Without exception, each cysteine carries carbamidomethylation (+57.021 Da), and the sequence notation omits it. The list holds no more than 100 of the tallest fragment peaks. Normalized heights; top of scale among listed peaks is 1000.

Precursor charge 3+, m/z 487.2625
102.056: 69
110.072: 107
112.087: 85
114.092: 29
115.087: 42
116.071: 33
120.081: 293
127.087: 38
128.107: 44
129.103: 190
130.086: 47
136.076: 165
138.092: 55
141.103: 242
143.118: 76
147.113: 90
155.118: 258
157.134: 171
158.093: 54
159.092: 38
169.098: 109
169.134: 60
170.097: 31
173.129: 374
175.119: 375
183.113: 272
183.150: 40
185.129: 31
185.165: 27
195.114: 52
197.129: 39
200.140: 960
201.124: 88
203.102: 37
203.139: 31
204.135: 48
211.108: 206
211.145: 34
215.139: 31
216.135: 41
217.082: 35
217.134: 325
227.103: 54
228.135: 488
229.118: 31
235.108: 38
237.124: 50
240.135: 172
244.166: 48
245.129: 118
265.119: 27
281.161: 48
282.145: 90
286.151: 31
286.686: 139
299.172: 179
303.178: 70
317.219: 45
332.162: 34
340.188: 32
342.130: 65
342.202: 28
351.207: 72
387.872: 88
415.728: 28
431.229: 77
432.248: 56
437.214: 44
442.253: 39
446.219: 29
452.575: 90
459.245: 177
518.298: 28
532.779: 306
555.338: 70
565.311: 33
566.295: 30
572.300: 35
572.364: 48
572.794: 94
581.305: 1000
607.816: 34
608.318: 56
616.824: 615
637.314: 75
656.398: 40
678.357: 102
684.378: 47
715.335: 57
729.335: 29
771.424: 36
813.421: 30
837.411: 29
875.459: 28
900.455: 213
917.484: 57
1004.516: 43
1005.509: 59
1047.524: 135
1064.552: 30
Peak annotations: [(175.119, "y1+"), (303.178, "y2+"), (572.364, "y4+"), (286.686, "y4++"), (351.207, "y5++"), (415.728, "y6++"), (917.484, "y7+"), (459.245, "y7++"), (1064.552, "y8+"), (532.779, "y8++"), (581.305, "y9++"), (387.872, "y9+++"), (616.824, "y10++"), (228.135, "b2+"), (299.172, "b3+"), (158.093, "y1-NH3+"), (286.151, "y2-NH3+"), (442.253, "y3-NH3+"), (555.338, "y4-NH3+"), (684.378, "y5-NH3+"), (342.202, "y5-H2O++"), (813.421, "y6-NH3+"), (900.455, "y7-NH3+"), (1047.524, "y8-NH3+"), (572.300, "y9-H2O++"), (572.794, "y9-NH3++"), (607.816, "y10-H2O++"), (211.108, "b2-NH3+"), (281.161, "b3-H2O+"), (282.145, "b3-NH3+"), (200.140, "a2+"), (141.103, "int. AP-CO"), (157.134, "int. LA-CO"), (169.098, "int. AP"), (185.129, "int. LA"), (217.082, "int. SE"), (217.134, "int. PF-CO"), (235.108, "int. FS"), (245.129, "int. PF"), (332.162, "int. PFS"), (102.056, "Imm-E"), (112.087, "Imm-R-NH3"), (120.081, "Imm-F")]
Match: NLAPFSEELRQR
Confidence: 99%
Calculated mass: 1458.7579 Da; Error: +5.3 ppm; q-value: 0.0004; Organism: Equus caballus; Observed mass: 1458.766 Da; Order not shown by the fragments: N1-L2, L9-R10

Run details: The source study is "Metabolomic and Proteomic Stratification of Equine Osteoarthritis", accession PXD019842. organism=Equus caballus. Synovial fluid treated with hyaluronidase and filtered; native or ProteoMiner-depleted; trypsin (plus Lys-C for depleted) digestion; nanoLC Q Exactive, 60, 90 or 120 min gradients. Sample conditions: material: synovial fluid; extract: ProteoMiner depleted. The protein sample was treated with trypsin for digestion. The measurements were made on Q Exactive.